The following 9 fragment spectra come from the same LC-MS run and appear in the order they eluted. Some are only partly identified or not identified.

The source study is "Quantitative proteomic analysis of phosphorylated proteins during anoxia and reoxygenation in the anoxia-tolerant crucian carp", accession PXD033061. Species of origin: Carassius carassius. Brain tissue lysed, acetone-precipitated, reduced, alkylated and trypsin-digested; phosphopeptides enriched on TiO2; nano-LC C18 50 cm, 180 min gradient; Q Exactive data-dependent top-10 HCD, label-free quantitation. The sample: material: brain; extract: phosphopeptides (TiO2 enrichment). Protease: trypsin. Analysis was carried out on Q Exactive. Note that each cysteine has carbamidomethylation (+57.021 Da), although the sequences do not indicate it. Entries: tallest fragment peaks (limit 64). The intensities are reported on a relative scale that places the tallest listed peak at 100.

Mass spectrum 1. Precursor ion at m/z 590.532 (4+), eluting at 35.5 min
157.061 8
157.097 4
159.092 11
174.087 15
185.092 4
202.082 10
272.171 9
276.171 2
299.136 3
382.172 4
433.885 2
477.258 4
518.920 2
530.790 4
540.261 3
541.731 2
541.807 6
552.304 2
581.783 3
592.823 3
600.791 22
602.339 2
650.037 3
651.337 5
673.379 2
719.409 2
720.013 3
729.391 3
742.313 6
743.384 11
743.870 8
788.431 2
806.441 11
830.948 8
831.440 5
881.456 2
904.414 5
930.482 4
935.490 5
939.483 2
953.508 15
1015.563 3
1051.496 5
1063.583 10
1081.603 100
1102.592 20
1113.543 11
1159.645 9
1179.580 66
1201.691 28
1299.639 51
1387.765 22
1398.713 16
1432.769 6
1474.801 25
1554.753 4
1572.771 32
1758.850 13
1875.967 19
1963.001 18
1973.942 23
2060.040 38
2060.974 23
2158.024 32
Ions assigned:
y2	272.171
y9	1113.543
y10++	600.791
y11	1299.639
y11+++	433.885
y12	1398.713
y14	1572.771
y15	1758.850
y18	1973.942
y19	2060.974
y20	2158.024
y20+++	720.013
y20++++	540.261
b2	202.082
b3	299.136
y9-H3PO4	1015.563
y10-H3PO4	1102.592
y13-H3PO4	1387.765
y14-H3PO4	1474.801
y14-H2O	1554.753
y15-H3PO4++	830.948
y18-H3PO4	1875.967
y19-H3PO4	1963.001
y20-H3PO4	2060.040
a2	174.087
int. SP-CO	157.097
int. SP	185.092
imm W	159.092
ID: NSPSGGTWSSVVSGAHRPRS(+79.97)PR
Confidence: very strong, 98%

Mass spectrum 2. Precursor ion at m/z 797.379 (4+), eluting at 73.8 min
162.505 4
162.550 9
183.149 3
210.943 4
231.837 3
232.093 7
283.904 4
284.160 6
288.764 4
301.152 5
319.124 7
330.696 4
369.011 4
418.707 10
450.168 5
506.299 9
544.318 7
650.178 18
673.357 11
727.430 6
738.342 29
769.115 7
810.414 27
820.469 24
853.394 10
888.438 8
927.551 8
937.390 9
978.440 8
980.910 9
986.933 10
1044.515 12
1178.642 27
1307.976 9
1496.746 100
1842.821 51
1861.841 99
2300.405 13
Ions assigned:
y5	544.318
y6	673.357
y7	810.414
y9	1044.515
y13++	738.342
y15++	853.394
b7	727.430
b9	927.551
ID: STSKPLISITAQS(+79.97)STESTQDAYHEGQLAR
Confidence: very weak, 30%
Next best: STSKPLISITAQSS(+79.97)TESTQDAYHEGQLAR [very weak, 30%]; STSKPLISIT(+79.97)AQSSTESTQDAYHEGQLAR [very weak, 15%]; STSKPLIS(+79.97)ITAQSSTESTQDAYHEGQLAR [very weak, 5%]
The fragments leave the site open.

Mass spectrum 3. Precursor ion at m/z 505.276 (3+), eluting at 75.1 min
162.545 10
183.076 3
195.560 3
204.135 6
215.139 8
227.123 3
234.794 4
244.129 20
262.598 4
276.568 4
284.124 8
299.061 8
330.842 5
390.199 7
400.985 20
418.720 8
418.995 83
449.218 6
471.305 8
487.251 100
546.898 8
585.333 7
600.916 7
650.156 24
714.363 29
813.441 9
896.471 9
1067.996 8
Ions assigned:
y2	204.135
y4	390.199
y5	487.251
b2	244.129
b5	585.333
b6	714.363
b7	813.441
b8-H2O	896.471
int. TI	215.139
int. PGE	284.124
ID: DKVELEVTIPGEGK
Confidence: very strong, 99%

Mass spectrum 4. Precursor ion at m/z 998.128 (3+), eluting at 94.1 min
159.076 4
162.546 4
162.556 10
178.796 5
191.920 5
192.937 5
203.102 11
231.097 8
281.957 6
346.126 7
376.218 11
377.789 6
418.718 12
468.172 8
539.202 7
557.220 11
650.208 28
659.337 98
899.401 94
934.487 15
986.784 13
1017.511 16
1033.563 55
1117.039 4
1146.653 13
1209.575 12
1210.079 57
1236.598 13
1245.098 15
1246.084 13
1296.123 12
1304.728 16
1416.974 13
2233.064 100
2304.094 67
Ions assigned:
y3	376.218
y6	659.337
y8	934.487
y9	1033.563
y10	1146.653
y12	1304.728
y20	2233.064
y20++	1117.039
y21	2304.094
y22++	1209.575
y23++	1245.098
b2	231.097
b3	346.126
y23-NH3++	1236.598
b6-H2O	557.220
a2	203.102
int. GT	159.076
ID: TEDGTANAGSDYEFTEGTIVFKPGETQK
Confidence: strong, 90%

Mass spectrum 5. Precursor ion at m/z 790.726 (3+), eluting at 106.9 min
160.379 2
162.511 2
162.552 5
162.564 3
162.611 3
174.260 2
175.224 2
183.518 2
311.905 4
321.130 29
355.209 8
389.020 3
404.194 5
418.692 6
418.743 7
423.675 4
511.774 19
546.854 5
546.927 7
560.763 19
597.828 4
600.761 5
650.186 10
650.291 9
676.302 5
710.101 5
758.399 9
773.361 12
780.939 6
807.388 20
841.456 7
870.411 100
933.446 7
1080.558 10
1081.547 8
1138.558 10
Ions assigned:
y5	676.302
y6	773.361
y7	870.411
y9	1080.558
b6	807.388
b6++	404.194
b9++	560.763
b6-H3PO4++	355.209
b9-H3PO4++	511.774
ID: RRVS(+79.97)LDPTDLGPLPPGWEER
Confidence: strong, 90%

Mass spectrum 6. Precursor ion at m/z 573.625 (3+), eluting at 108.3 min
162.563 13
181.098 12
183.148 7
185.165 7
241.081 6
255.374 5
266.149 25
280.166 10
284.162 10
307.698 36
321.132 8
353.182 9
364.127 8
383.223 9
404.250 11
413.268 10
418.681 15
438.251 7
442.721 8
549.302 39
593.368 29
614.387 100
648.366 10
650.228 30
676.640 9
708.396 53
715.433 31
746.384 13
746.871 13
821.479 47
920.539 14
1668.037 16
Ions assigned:
y4	404.250
y6	614.387
y6++	307.698
y7	715.433
b3	364.127
b3-H3PO4	266.149
b4-H3PO4	353.182
b6-H3PO4	549.302
b7-H3PO4	648.366
int. PVS	284.162
ID: S(+79.97)PVSPVVEETPIGSIK
Confidence: moderate, 80%
Next best: SPVS(+79.97)PVVEETPIGSIK [very weak, 5%]
The fragments leave the site open.

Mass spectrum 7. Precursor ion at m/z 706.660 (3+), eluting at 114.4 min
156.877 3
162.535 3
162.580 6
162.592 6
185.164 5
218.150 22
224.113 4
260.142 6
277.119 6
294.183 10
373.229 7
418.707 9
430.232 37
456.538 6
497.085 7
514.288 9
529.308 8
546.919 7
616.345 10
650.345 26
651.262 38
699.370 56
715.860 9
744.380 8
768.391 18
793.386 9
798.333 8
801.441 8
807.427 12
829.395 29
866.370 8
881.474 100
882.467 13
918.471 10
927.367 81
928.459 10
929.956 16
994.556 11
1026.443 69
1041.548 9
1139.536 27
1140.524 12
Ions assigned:
y2	218.150
y4	430.232
y7	699.370
y8	866.370
b6	651.262
b7	798.333
b8	927.367
b9	1026.443
b10	1139.536
y8-H3PO4	768.391
y9-H3PO4	881.474
y10-H3PO4	994.556
b8-H3PO4	829.395
b9-H3PO4	928.459
b10-H3PO4	1041.548
int. FE	277.119
ID: RAS(+79.97)GQAFEVILS(+79.97)PTAPDAK
Confidence: very strong, 99%

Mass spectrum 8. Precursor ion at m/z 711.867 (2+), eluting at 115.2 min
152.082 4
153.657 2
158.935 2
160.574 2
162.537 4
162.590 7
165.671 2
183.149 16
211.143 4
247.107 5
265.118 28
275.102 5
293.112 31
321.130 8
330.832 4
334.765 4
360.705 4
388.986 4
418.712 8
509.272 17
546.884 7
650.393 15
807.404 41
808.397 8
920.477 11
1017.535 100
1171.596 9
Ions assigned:
y8	807.404
y9	920.477
y10	1017.535
y10++	509.272
b2	293.112
b2-H2O	275.102
a2	265.118
int. LP-CO	183.149
int. LP	211.143
ID: EYLPIGGLGDFNK
Confidence: strong, 90%

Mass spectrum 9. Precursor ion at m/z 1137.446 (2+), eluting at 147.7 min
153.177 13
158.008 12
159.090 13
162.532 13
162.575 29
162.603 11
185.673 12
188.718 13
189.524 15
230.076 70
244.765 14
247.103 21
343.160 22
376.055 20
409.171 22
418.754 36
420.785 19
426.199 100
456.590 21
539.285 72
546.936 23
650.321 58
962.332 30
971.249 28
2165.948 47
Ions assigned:
y2	247.103
b2	230.076
b3	343.160
b4-H2O	426.199
b5-H2O	539.285
imm W	159.090
ID: DNLTLWTSDQQDS(+79.97)EAGDANN
Confidence: very weak, 25%
Next best: DNLT(+79.97)LWTSDQQDSEAGDANN [very weak, 15%]; DNLTLWTS(+79.97)DQQDSEAGDANN [very weak, 10%]; DNLTLWT(+79.97)SDQQDSEAGDANN [very weak, 5%]
The fragments leave the site open.